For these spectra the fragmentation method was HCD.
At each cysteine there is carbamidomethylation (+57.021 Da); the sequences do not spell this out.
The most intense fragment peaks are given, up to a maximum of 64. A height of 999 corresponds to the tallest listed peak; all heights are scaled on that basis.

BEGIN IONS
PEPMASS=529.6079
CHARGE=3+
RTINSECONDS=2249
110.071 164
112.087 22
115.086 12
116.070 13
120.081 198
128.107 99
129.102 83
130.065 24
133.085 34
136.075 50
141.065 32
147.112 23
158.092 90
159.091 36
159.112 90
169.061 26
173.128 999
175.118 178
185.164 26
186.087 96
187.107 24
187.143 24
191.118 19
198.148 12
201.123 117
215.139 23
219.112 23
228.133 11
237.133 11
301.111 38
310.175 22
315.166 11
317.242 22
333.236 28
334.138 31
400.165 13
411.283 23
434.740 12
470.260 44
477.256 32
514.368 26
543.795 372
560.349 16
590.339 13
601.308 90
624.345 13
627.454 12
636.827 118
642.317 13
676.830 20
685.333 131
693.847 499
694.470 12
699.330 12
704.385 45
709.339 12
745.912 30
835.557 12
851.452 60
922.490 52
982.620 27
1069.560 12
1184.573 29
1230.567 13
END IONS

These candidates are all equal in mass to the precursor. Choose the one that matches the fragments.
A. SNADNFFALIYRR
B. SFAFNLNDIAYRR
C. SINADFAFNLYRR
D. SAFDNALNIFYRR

Pick C, SINADFAFNLYRR. Matched b and y ions by option: 1 for A, 1 for B, 9 for C and 2 for D.

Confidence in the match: 99%
Fragment assignments: 173.13 [a2] | 693.85 [y11^2] | 543.80 [y8^2] | 120.08 [Imm-F] | 175.12 [y1] | 685.33 [y11-NH3^2] | 636.83 [y10^2] | 201.12 [b2] | 186.09 [int NA] | 601.31 [y9^2] | 158.09 [y1-NH3] | 851.45 [y6-NH3] | 922.49 [y7-NH3] | 136.08 [Imm-Y] | 704.39 [y5-NH3] | 470.26 [y7^2] | 301.11 [int NAD] | 477.26 [y3-NH3] | 334.14 [int ADF] | 1184.57 [y9-NH3] | 219.11 [int FA] | 112.09 [Imm-R-NH3] | 191.12 [int FA-CO] | 590.34 [y4-NH3] | 1069.56 [y8-NH3] | 434.74 [y6^2] | 315.17 [b3] | 228.13 [int IN]